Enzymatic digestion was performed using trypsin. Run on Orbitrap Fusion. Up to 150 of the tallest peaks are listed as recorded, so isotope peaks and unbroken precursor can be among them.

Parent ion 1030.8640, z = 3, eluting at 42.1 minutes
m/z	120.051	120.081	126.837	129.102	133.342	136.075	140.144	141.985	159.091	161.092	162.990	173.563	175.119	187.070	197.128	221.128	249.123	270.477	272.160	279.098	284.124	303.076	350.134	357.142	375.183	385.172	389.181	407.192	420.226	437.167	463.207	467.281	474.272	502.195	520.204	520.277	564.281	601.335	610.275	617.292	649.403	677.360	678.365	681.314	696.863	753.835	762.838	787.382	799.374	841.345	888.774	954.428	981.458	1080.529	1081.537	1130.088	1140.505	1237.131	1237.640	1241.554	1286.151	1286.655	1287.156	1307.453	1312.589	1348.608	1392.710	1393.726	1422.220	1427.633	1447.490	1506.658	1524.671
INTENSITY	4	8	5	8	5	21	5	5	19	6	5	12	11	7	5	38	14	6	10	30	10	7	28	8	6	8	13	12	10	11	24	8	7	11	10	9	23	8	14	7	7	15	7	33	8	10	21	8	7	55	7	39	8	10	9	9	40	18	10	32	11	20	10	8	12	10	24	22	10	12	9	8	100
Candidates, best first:
  TFTGIVVDSGDGVTHIVPVAEGYVIGSC[Carbamidomethyl]IK (60%)
Neutral mass: 3089.570 Da
Fragment annotation:
| m/z | ion |
|---|---|
| 120.081 | F immonium |
| 129.102 | y1-H2O |
| 136.075 | Y immonium |
| 221.128 | a2 |
| 249.123 | b2 |
| 272.160 | internal TGI |
| 350.134 | internal EGY |
| 389.181 | b4-H2O |
| 407.192 | b4 |
| 420.226 | y3 |
| 520.277 | b5 |
| 564.281 | y5 |
| 601.335 | b6-H2O |
| 617.292 | internal PVAEGY |
| 677.360 | y6 |
| 678.365 | y6 M+1 |
| 696.863 | y13^2 |
| 1286.151 | y25^2 |
| 1286.655 | y25^2 M+1 |
| 1287.156 | y25^2 M+2 |
| 1392.710 | y13 |